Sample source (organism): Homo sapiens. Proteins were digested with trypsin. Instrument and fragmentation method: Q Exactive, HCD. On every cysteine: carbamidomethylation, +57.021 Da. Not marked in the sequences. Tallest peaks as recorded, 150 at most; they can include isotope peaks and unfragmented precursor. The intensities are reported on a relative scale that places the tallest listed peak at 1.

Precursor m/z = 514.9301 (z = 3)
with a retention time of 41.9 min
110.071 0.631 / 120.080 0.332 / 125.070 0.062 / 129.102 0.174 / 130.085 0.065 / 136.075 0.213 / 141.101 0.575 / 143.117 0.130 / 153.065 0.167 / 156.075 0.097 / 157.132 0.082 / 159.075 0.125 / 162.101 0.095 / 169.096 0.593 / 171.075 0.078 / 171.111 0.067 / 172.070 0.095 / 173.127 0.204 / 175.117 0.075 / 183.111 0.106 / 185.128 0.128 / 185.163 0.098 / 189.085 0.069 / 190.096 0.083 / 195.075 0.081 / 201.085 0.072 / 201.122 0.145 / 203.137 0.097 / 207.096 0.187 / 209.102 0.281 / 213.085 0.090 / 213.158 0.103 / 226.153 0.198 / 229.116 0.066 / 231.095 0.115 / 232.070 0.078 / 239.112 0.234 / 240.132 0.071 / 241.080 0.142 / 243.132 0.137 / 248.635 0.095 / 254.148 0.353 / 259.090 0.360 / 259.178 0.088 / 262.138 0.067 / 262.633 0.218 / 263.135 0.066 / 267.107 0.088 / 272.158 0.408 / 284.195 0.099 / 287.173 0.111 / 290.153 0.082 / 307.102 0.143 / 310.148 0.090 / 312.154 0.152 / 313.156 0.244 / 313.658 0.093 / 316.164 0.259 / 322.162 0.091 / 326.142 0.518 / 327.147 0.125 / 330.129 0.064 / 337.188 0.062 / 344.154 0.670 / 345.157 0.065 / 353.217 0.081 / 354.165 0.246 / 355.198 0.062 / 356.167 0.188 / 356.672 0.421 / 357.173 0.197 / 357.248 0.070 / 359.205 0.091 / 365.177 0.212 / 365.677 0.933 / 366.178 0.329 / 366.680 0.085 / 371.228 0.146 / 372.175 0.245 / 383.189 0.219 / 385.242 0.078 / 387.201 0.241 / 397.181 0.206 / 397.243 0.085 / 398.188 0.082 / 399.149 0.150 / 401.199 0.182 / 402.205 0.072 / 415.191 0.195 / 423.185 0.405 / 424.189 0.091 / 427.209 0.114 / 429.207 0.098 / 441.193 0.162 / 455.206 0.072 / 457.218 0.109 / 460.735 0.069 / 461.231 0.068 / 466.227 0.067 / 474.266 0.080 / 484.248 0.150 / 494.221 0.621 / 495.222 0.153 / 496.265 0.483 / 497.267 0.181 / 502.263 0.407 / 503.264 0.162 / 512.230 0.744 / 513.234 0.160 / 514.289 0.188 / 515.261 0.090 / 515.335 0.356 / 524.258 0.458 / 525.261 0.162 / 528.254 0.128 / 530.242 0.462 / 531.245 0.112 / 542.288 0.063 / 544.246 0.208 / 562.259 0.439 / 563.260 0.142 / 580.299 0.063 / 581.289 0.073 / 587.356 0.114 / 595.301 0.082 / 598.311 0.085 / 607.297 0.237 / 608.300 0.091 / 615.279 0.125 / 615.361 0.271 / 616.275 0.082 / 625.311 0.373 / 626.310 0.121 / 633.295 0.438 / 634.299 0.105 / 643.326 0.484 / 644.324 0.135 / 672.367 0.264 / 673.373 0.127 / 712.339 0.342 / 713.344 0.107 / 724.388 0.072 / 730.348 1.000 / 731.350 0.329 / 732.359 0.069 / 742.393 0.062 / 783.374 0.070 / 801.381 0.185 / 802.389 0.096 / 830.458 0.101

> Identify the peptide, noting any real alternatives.
EELSALVAPAFAHTS [firm]

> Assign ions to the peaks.
730.348 y7
365.677 y7^2
512.230 b5-H2O
344.154 y3
110.071 Imm-H
169.096 internal AP
141.101 internal AP-CO
326.142 y3-H2O
643.326 b6
530.242 b5
524.258 internal PAFAH
562.259 y5
633.295 y6
356.672 y7-H2O^2
272.158 internal LSA
625.311 b6-H2O
259.090 b2
254.148 internal LSA-H2O
712.339 y7-H2O
120.080 Imm-F
731.350 y7 isotope
366.178 y7^2 isotope
209.102 internal AH
316.164 internal PAF
354.165 b3-H2O
372.175 b3
387.201 internal APAF
239.112 internal HT
544.246 y5-H2O
397.181 y4-H2O
173.127 internal LS-CO
357.173 y7-H2O^2 isotope
415.191 y4
356.167 internal FAH
207.096 y2
801.381 y8
401.199 y8^2
441.193 b4-H2O
525.261 internal PAFAH isotope
513.234 b5-H2O isotope
371.228 internal SALV
201.122 internal LS
563.260 y5 isotope
241.080 b2-H2O
243.132 internal EL
644.324 b6 isotope
143.117 internal VA-CO
185.128 internal AL
159.075 internal SA
327.147 y3-H2O isotope
615.279 y6-H2O
626.310 b6-H2O isotope
231.095 a2
427.209 internal AFAH
531.245 b5 isotope
457.218 internal FAHT
713.344 y7-H2O isotope
183.111 internal LS-H2O
634.299 y6 isotope
213.158 internal LV
284.195 internal ALV
185.163 internal LV-CO
802.389 y8 isotope
310.148 internal AHT
366.680 y7^2 2nd isotope
157.132 internal AL-CO
385.242 internal LSAL
724.388 b7-H2O
240.132 internal APA
783.374 y8-H2O
189.085 y2-H2O
732.359 y7 2nd isotope
171.111 internal VA
345.157 y3 isotope
742.393 b7